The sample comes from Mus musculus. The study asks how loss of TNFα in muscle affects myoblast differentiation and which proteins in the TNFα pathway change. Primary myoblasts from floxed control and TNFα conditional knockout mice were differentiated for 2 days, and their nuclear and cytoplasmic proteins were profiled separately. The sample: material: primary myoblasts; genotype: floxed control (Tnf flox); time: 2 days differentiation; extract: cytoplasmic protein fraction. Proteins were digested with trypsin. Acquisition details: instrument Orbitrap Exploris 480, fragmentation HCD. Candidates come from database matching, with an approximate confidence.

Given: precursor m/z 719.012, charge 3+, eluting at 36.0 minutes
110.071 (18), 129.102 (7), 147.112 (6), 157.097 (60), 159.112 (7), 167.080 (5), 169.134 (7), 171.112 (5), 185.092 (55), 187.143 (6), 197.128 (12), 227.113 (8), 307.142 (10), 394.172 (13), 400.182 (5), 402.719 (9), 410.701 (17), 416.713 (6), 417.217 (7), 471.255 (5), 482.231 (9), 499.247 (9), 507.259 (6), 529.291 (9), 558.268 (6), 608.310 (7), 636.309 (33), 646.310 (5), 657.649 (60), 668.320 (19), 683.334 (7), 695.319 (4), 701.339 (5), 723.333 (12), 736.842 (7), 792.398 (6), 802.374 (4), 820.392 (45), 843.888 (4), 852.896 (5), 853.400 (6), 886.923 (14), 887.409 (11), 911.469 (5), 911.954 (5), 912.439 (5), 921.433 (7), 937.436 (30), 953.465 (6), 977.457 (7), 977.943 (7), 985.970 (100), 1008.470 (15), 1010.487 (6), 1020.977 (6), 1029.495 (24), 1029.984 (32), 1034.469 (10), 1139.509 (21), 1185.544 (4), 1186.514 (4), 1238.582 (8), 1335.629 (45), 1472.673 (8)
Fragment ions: [(147.112, "y(1)"), (307.142, "y(2)"), (394.172, "y(3)"), (507.259, "y(4)"), (636.309, "y(5)"), (723.333, "y(6)"), (921.433, "y(8)"), (1008.470, "y(9)"), (1139.509, "y(10)"), (1238.582, "y(11)"), (1472.673, "y(13)"), (736.842, "y(13)++"), (886.923, "y(16)++"), (937.436, "y(17)++"), (985.970, "y(18)++"), (657.649, "y(18)+++"), (1029.495, "y(19)++"), (185.092, "b(2)"), (683.334, "b(7)"), (820.392, "b(8)"), (410.701, "b(8)++"), (1335.629, "b(13)"), (668.320, "b(13)++"), (129.102, "y(1)-H2O"), (977.457, "y(18)-NH3++"), (1020.977, "y(19)-NH3++"), (167.080, "b(2)-H2O"), (802.374, "b(8)-H2O"), (157.097, "a(2)"), (792.398, "a(8)"), (169.134, "internal PV-CO"), (197.128, "internal PV"), (400.182, "internal PTSN"), (499.247, "internal PTSNV"), (110.071, "imm. H")]
Rank 1: PSPTSNVHPVMSTPSELSC[Carbamidomethyl]K, probability 0.99
Modified residues: carbamidomethylation on C19; Molecular formula: C90H147N25O32S2; Calculated mass: 2154.0085 Da; Explained intensity: 77%; Backbone bonds with an ion: 17 of 19; Protein: LIM domain-containing protein 1 (Limd1, Q9QXD8); Protein positions: 375-394; Precursor neutral mass: 2154.014 Da